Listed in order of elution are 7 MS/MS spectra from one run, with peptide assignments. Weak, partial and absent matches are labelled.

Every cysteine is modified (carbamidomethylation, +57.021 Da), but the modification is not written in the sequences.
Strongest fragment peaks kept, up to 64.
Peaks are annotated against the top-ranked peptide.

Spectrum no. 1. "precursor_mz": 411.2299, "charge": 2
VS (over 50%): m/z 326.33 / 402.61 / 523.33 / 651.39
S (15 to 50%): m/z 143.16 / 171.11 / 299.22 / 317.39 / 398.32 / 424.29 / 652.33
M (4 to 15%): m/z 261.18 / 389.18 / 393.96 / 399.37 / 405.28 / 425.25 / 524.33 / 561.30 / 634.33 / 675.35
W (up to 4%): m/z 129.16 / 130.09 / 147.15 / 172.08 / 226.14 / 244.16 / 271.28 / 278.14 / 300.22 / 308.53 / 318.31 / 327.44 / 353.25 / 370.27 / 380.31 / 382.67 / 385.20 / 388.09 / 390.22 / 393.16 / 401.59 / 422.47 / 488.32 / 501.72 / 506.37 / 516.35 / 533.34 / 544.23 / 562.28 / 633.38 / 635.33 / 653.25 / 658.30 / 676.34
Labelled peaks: 147.15 [y1], 261.18 [y2], 424.29 [y3], 523.33 [y4], 651.39 [y5], 326.33 [y5(2+)], 171.11 [b2], 299.22 [b3], 398.32 [b4], 561.30 [b5], 675.35 [b6], 129.16 [y1-18], 244.16 [y2-17], 634.33 [y5-17], 544.23 [b5-17], 143.16 [a2], 370.27 [a4], 402.61 [precursor-18(2+)], 399.37 [b4 iso1], 425.25 [y3 iso1], 524.33 [y4 iso1], 562.28 [b5 iso1], 635.33 [y5-17 iso1], 652.33 [y5 iso1], 676.34 [b6 iso1]
ID: GLQVYNK (99%)

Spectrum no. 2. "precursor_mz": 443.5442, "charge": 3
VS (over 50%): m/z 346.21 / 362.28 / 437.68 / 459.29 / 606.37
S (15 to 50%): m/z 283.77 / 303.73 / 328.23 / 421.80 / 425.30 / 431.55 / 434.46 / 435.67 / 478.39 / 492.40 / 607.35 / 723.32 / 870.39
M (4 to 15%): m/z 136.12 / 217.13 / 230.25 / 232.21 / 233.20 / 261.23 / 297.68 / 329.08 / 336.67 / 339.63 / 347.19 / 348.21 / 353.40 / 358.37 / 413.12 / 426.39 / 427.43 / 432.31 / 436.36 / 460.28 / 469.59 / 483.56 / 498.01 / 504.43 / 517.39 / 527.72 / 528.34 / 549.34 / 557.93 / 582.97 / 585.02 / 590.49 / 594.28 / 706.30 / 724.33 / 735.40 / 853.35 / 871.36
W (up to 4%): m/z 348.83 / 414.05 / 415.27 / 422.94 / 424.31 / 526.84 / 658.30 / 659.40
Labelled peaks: 232.21 [y2], 346.21 [y3], 459.29 [y4], 230.25 [y4(2+)], 606.37 [y5], 303.73 [y5(2+)], 735.40 [y6], 527.72 [y8(2+)], 585.02 [y9(2+)], 594.28 [b4], 297.68 [b4(2+)], 723.32 [b5], 362.28 [b5(2+)], 870.39 [b6], 435.67 [b6(2+)], 492.40 [b7(2+)], 549.34 [b8(2+)], 328.23 [y3-18], 413.12 [b3-18], 706.30 [b5-17], 353.40 [b5-18(2+)], 853.35 [b6-17], 437.68 [precursor-18(3+)], 136.12 [imm. Y], 414.05 [b3-18 iso1], 460.28 [y4 iso1], 607.35 [y5 iso1], 724.33 [b5 iso1], 871.36 [b6 iso1]
ID: CNRYEFLNGR (99%)

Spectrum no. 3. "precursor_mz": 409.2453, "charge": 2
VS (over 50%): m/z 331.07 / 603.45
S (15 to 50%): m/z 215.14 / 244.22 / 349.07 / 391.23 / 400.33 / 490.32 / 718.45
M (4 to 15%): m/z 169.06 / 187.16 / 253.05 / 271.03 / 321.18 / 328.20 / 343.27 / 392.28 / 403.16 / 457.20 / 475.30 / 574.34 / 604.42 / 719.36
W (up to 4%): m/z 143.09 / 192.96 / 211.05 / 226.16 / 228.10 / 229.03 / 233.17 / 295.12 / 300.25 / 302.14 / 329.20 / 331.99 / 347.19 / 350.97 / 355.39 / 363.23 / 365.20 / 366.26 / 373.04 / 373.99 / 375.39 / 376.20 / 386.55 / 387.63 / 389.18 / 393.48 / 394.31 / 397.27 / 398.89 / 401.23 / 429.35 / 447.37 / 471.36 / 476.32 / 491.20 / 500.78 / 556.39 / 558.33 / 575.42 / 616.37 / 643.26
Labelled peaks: 244.22 [y2], 343.27 [y3], 490.32 [y4], 603.45 [y5], 718.45 [y6], 215.14 [b2], 328.20 [b3], 475.30 [b4], 574.34 [b5], 226.16 [y2-18], 457.20 [b4-18], 556.39 [b5-18], 187.16 [a2], 300.25 [a3], 400.33 [precursor-18(2+)], 476.32 [b4 iso1], 491.20 [y4 iso1], 575.42 [b5 iso1], 604.42 [y5 iso1], 719.36 [y6 iso1]
ID: VDLFVPK (99%)

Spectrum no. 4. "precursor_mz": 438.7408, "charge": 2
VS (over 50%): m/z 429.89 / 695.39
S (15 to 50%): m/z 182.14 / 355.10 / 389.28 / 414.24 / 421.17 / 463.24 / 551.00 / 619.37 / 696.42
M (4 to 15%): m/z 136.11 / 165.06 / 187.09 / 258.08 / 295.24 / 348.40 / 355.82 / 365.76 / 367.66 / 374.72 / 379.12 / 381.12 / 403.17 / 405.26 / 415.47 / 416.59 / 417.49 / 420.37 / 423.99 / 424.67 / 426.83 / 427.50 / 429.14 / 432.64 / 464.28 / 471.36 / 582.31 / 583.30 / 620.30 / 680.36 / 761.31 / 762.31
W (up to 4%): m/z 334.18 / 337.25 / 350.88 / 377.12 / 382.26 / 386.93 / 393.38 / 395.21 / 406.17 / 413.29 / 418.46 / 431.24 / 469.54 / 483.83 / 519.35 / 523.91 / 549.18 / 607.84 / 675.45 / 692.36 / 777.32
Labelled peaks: 182.14 [y1], 295.24 [y2], 463.24 [y4], 619.37 [y5], 403.17 [y6(2+)], 258.08 [b2], 414.24 [b3], 582.31 [b5], 695.39 [b6], 348.40 [b6(2+)], 165.06 [y1-17], 429.89 [precursor-18(2+)], 136.11 [imm. Y], 464.28 [y4 iso1], 583.30 [b5 iso1], 620.30 [y5 iso1], 696.42 [b6 iso1]
ID: AWRPALY (99%)

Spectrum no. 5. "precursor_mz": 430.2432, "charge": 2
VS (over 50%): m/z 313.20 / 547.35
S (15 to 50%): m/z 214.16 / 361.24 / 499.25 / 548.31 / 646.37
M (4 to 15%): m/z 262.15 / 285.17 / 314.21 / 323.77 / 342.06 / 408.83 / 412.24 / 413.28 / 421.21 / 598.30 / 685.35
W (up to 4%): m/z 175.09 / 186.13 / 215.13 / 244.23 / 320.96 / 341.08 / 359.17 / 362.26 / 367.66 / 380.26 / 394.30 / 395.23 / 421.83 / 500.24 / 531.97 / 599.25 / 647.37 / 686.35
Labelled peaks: 175.09 [y1], 262.15 [y2], 361.24 [y3], 547.35 [y4], 646.37 [y5], 323.77 [y5(2+)], 380.26 [y6(2+)], 214.16 [b2], 313.20 [b3], 499.25 [b4], 598.30 [b5], 685.35 [b6], 186.13 [a2], 285.17 [a3], 421.21 [precursor-18(2+)], 362.26 [y3 iso1], 500.24 [b4 iso1], 548.31 [y4 iso1], 599.25 [b5 iso1], 647.37 [y5 iso1], 686.35 [b6 iso1]
ID: [Carbamyl]-GLVWVSR (90%)

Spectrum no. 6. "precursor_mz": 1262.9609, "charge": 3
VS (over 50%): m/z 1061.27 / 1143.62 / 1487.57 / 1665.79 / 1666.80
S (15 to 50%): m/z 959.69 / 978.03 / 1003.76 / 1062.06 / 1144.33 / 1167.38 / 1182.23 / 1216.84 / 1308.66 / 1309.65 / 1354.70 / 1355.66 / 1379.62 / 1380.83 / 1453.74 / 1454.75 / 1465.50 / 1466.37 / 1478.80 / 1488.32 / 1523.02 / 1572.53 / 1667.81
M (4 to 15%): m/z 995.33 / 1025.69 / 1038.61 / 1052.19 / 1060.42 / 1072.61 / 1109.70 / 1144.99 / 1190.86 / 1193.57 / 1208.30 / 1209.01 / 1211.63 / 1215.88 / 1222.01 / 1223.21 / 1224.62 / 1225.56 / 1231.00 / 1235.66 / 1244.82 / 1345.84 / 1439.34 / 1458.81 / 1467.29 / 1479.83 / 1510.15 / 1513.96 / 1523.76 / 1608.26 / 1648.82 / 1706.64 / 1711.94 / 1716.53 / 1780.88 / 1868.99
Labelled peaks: 1354.70 [y12], 1453.74 [y13], 1665.79 [y15], 1780.88 [y16], 1038.61 [y19(2+)], 1487.57 [y27(2+)], 1523.02 [y28(2+)], 1572.53 [y29(2+)], 1608.26 [y30(2+)], 1144.33 [y32(3+)], 1182.23 [y33(3+)], 1224.62 [b12], 1868.99 [b18], 1003.76 [b19(2+)], 1061.27 [b20(2+)], 1109.70 [b21(2+)], 1167.38 [b22(2+)], 1216.84 [b23(2+)], 1345.84 [b26(2+)], 1510.15 [b29(2+)], 1706.64 [b32(2+)], 1193.57 [y10-17], 1648.82 [y15-17], 1052.19 [b20-18(2+)], 959.69 [y17(2+) or y26(3+)], 995.33 [y18(2+) or b19-17(2+)], 1225.56 [b12 iso1], 1355.66 [y12 iso1], 1454.75 [y13 iso1], 1666.80 [y15 iso1]
ID: LEISEAVAPGTRFPLESAHDPDVGSNSLQTYELSR with an M+1 precursor (65%); or LEISEAVAPGTRFPLESAHDPDVGSN[Deamidated]SLQTYELSR (20%); or LEISEAVAPGTRFPLESAHDPDVGSNSLQ[Deamidated]TYELSR (10%)
A deamidated peptide is hard to tell from a heavier isotope of the unmodified one.

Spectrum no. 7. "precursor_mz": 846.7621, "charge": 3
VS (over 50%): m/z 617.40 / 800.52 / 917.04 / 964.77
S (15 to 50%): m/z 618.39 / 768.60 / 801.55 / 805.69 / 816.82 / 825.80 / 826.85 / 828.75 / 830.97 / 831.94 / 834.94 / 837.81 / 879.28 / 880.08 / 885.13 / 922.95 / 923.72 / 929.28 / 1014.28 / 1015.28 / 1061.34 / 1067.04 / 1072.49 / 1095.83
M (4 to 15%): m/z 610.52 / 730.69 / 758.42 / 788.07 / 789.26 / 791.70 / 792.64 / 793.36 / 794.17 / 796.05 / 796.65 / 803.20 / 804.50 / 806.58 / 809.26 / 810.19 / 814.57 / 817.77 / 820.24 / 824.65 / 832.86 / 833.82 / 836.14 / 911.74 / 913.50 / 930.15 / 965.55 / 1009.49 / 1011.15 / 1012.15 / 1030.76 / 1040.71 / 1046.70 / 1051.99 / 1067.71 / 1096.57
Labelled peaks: 929.28 [y15(2+)], 964.77 [y16(2+)], 1014.28 [y17(2+)], 1095.83 [y18(2+)], 758.42 [b13(2+)], 879.28 [y14(2+) or b15(2+)]
ID: SFIYVAVM[Oxidation]NYLPTLEFSHPHR with an M+1 precursor (40%)

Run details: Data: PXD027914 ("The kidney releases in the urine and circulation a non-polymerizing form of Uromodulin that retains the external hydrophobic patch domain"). Sampled organism(s): Homo sapiens. Sample conditions: method: Orbitrap Fusion Lumos, trypsin digest, CID. The digestion used trypsin. How were the ions fragmented? By CID. Fragment m/z values are accurate only to about 0.5.